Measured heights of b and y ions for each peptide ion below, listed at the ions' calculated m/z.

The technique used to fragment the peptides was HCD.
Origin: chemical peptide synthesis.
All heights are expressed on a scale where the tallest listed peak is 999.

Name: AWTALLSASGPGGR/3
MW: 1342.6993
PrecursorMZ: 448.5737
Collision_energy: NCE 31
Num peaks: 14
175.119 606 y_1+
193.611 263 y_4++
232.140 103 y_2+
258.124 644 b_2+
289.162 150 y_3+
359.171 92 b_3+
386.215 460 y_4+
443.236 135 y_5+
530.268 293 y_6+
543.293 80 b_5+
601.305 322 y_7+
688.337 999 y_8+
801.421 558 y_9+
914.505 87 y_10+

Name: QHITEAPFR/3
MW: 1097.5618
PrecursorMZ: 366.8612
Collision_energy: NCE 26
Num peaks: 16
175.119 163 y_1+
210.124 478 y_3++
240.632 12 b_4++
245.642 32 y_4++
266.125 86 b_2+
305.153 49 b_5++
322.187 230 y_2+
340.672 6 b_6++
379.209 95 b_3+
419.240 999 y_3+
480.257 49 b_4+
490.277 170 y_4+
609.299 195 b_5+
619.320 49 y_5+
680.336 34 b_6+
720.367 19 y_6+

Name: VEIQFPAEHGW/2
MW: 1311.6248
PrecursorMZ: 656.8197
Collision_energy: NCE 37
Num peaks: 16
205.097 26 y_1+
229.118 999 b_2+
262.119 46 y_2+
342.202 100 b_3+
348.659 74 y_6++
399.178 612 y_3+
422.193 10 y_7++
470.261 35 b_4+
528.220 134 y_4+
599.257 94 y_5+
617.329 10 b_5+
696.310 815 y_6+
843.378 369 y_7+
971.437 31 y_8+
1084.521 55 y_9+
1213.564 17 y_10+

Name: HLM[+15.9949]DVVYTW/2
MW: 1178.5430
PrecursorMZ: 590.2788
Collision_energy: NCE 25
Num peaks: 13
205.097 999 y_1+
251.150 42 b_2+
306.145 545 y_2+
356.178 32 b_6++
437.710 31 b_7++
469.208 60 y_3+
488.234 87 b_8++
513.213 37 b_4+
568.277 35 y_4+
612.281 161 b_5+
711.349 498 b_6+
874.413 438 b_7+
975.460 609 b_8+